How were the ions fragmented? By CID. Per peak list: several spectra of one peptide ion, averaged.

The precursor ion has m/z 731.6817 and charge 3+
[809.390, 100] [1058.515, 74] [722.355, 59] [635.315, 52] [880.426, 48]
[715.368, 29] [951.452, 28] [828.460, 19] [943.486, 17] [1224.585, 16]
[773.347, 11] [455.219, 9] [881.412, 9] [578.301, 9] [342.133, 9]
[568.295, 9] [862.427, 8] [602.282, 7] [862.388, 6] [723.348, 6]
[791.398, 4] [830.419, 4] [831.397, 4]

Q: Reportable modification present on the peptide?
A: None.

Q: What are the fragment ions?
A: {"y5": 578.301, "y6": 635.315, "y7": 722.355, "y8": 809.390, "y9": 880.426, "y10": 951.452, "b4": 455.219, "b5": 568.295, "b6": 715.368, "b7": 828.460, "b8": 943.486, "b9": 1058.515, "y8-H2O": 791.398, "y9-H2O": 862.388, "b11-H2O": 1224.585, "int(PED)": 342.133, "int(PEDLF)": 602.282, "y7 isotope": 723.348}

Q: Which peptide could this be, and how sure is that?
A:
- IPEDLFLDDPSAASSGNTTSR	very strong, 99%

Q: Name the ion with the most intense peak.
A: The peak at m/z 809.390 belongs to y8, i.e. the last 8 residues (SSGNTTSR), charge 1+.